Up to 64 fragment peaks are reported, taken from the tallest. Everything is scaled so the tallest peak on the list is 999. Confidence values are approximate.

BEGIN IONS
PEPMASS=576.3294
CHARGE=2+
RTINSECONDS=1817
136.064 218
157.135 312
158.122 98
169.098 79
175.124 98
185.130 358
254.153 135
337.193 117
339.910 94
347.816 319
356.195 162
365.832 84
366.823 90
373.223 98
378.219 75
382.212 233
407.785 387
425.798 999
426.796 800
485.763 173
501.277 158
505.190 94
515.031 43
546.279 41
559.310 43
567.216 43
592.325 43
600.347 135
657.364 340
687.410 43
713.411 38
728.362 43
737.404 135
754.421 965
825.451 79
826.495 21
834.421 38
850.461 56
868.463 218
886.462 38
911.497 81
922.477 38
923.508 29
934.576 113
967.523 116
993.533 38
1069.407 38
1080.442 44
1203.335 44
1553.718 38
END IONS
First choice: ALVNPGVQPTR
Conf.: 0.99
Runners-up: none
Modifications: none; Precursor error: -1.4 ppm; Explained intensity: 40%; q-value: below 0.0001; Protein match: Cell division protein FtsL (Cgl2165, Q8NNM8); Stretches of unproven order: A1-L2, P9-R11
What each peak is: a2 157.135, b2 185.130, y3-NH3 356.195, y3 373.223, PGVQ internal 382.212, y4 501.277, y5 600.347, y6 657.364, y7-NH3 737.404, y7 754.421, y8-H2O 850.461, y8 868.463, y9 967.523

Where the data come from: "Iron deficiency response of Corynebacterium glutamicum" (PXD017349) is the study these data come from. The biological material was derived from Corynebacterium glutamicum ATCC 13032. The study examines how the soil bacterium Corynebacterium glutamicum adjusts its proteome to iron limitation during growth in glucose minimal medium. Wild-type cells were grown with regular (36 µM) or low (1 µM) iron in biological triplicates, with technical replicates, and harvested in late exponential phase. They were analysed by shotgun nanoLC-MS/MS and SWATH-MS quantification. enzyme=trypsin. The experiment used TripleTOF 6600 as its mass spectrometer.